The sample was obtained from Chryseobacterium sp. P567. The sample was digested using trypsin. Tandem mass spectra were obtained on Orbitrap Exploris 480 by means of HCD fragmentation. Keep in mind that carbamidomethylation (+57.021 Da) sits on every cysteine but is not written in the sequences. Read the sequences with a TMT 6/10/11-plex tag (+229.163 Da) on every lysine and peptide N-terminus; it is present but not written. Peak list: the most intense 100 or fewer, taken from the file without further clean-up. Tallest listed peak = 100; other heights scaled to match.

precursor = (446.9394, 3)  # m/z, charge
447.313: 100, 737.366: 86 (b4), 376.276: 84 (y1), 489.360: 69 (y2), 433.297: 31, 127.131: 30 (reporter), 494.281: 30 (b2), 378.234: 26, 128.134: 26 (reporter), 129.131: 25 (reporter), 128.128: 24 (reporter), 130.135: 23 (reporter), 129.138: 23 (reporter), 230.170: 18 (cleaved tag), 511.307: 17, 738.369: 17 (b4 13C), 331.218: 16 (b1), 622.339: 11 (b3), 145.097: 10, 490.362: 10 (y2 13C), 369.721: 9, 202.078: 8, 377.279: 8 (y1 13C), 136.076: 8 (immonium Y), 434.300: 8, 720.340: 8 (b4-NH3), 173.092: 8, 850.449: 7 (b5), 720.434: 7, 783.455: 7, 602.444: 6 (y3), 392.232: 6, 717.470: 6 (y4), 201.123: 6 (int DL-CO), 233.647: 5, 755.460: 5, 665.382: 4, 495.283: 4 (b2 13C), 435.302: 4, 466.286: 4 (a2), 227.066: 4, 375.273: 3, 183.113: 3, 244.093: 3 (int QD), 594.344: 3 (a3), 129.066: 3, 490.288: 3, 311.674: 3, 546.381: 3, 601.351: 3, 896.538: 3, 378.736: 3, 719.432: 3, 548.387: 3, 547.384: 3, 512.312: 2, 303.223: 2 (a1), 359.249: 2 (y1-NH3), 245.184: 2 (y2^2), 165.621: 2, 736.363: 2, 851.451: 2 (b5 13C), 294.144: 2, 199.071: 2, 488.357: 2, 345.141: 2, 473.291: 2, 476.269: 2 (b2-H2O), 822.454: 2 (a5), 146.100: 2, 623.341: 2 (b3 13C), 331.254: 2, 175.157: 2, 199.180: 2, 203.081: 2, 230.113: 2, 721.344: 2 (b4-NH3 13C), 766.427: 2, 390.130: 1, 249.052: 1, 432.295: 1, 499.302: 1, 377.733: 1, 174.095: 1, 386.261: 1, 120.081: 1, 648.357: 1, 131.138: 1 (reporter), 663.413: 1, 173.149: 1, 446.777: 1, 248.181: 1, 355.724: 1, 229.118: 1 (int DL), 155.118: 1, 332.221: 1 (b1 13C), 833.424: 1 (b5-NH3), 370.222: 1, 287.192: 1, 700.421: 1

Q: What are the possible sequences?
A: TYQDLLK
Posterior probability: 0.99

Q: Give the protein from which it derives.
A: S9 family peptidase (EG352_01865, A0AAD0YU19, Chryseobacterium indologenes), residues 212 to 218; the same sequence is also encoded elsewhere (other genes: 5).

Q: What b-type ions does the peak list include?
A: b1, b2, b3, b4 and b5.

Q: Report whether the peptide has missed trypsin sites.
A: Count: 0.